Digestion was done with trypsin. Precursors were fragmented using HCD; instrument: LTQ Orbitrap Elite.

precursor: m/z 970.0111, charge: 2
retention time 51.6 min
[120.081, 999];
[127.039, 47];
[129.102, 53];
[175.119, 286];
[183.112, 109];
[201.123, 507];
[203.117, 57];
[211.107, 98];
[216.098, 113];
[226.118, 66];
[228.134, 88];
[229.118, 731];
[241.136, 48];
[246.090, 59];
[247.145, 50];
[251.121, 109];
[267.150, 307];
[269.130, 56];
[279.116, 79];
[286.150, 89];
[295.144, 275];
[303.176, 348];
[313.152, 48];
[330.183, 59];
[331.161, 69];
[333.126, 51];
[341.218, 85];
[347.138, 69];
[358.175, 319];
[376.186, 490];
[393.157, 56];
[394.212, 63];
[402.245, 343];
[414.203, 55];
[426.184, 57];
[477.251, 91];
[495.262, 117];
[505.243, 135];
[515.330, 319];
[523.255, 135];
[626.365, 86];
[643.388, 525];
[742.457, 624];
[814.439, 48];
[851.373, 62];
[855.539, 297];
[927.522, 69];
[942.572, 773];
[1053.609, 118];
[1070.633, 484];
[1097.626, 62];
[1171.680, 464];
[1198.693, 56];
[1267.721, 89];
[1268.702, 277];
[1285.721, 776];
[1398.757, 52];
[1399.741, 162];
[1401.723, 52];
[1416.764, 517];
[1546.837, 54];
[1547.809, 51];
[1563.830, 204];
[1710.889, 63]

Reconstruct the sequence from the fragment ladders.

Charge 2+ and m/z 970.0111 put the neutral mass of the precursor at 1938.008 Da.

y ladder from the C-terminus, baseline water + proton = 19.018:
y1 175.119: +156.101 = R
y2 303.176: +128.057 = Q
y3 402.245: +99.069 = V
y4 515.330: +113.085 = L/I
y5 643.388: +128.058 = Q
y6 742.457: +99.069 = V
y7 855.539: +113.082 = L/I
y8 942.572: +87.033 = S
y9 1070.633: +128.061 = Q
y10 1171.680: +101.047 = T
y11 1285.721: +114.041 = N
y12 1416.764: +131.043 = M
y13 1563.830: +147.066 = F
y14 1710.889: +147.059 = F
Gap from the last y ion to MH+: 228.13 = possibly D + L/I, or E + V

b ions, from the N-terminus, starting at a proton (1.007):
b2 229.118: +228.111 = possibly D + L/I, or E + V, or M + P
b3 376.186: +147.068 = F
b4 523.255: +147.069 = F

Reading, N- to C-terminus: [228.111 Da]FFMNTQSLVQLVQR (unresolved stretches are given as masses). L = Leu or Ile.

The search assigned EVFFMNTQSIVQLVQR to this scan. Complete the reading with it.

228.111 = EV (calculated 228.111)
The peptide's calculated mass is 1938.003 Da.

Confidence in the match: high
Assigned peaks: 175.12 [y(1)]; 303.18 [y(2)]; 402.25 [y(3)]; 515.33 [y(4)]; 643.39 [y(5)]; 742.46 [y(6)]; 855.54 [y(7)]; 942.57 [y(8)]; 1070.63 [y(9)]; 1171.68 [y(10)]; 1285.72 [y(11)]; 1416.76 [y(12)]; 1563.83 [y(13)]; 1710.89 [y(14)]; 229.12 [b(2)]; 376.19 [b(3)]; 523.26 [b(4)]; 286.15 [y(2)-NH3]; 626.37 [y(5)-NH3]; 1053.61 [y(9)-NH3]; 1267.72 [y(11)-H2O]; 1268.70 [y(11)-NH3]; 1398.76 [y(12)-H2O]; 1399.74 [y(12)-NH3]; 211.11 [b(2)-H2O]; 358.18 [b(3)-H2O]; 505.24 [b(4)-H2O]; 851.37 [b(7)-H2O]; 201.12 [a(2)]; 495.26 [a(4)]; 216.10 [NT internal]; 228.13 [VQ internal]; 246.09 [MN internal]; 247.15 [VF internal]; 251.12 [FM-CO internal]; 267.15 [FF-CO internal]; 279.12 [FM internal]; 295.14 [FF internal]; 341.22 [IVQ internal]; 347.14 [MNT internal]; 393.16 [FMN internal]; 394.21 [VFF internal]; 426.18 [FFM internal]; 120.08 [immonium F]